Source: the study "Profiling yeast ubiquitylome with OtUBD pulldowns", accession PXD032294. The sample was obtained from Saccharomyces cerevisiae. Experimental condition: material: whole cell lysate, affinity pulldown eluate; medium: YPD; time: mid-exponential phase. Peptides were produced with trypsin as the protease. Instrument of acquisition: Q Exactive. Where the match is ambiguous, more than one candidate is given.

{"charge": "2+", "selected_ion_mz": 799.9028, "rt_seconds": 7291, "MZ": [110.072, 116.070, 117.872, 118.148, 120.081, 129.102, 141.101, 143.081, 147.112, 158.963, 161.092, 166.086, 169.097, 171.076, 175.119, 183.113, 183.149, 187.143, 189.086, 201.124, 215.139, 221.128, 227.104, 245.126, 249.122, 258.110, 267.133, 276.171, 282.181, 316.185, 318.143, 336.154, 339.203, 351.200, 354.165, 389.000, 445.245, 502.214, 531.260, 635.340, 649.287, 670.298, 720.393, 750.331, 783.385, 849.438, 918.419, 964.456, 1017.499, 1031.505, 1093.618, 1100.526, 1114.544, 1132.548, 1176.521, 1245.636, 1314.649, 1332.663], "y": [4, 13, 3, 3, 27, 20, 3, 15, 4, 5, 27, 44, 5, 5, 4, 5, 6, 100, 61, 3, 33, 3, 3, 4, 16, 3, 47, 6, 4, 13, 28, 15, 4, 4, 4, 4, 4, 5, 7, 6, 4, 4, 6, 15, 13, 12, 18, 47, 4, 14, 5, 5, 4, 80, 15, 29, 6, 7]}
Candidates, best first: {"TITFKEEDPAISTF": 0.99}
Molecular formula: C73H111N15O25; Explained intensity: 73%; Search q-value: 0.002; Species: Saccharomyces cerevisiae; Neutral mass: 1597.791 Da
Peak labels: y1+ = 166.09, y2+ = 267.13, y3+ = 354.17, y6+ = 635.34, b2+ = 215.14, b3+ = 316.19, b6+ = 720.39, b7+ = 849.44, b8+ = 964.46, b9++ = 531.26, b10+ = 1132.55, b11+ = 1245.64, b12+ = 1332.66, y2-H2O+ = 249.12, y3-H2O+ = 336.15, b4-H2O+ = 445.25, b10-H2O+ = 1114.54, b12-H2O+ = 1314.65, a2+ = 187.14, internal PA-CO = 141.10, internal ST-CO = 161.09, internal PA = 169.10, internal ST-H2O = 171.08, internal IS-H2O = 183.11, internal ST = 189.09, internal IS = 201.12, internal FK = 276.17, internal PAI = 282.18, internal KEED = 502.21, F immonium = 120.08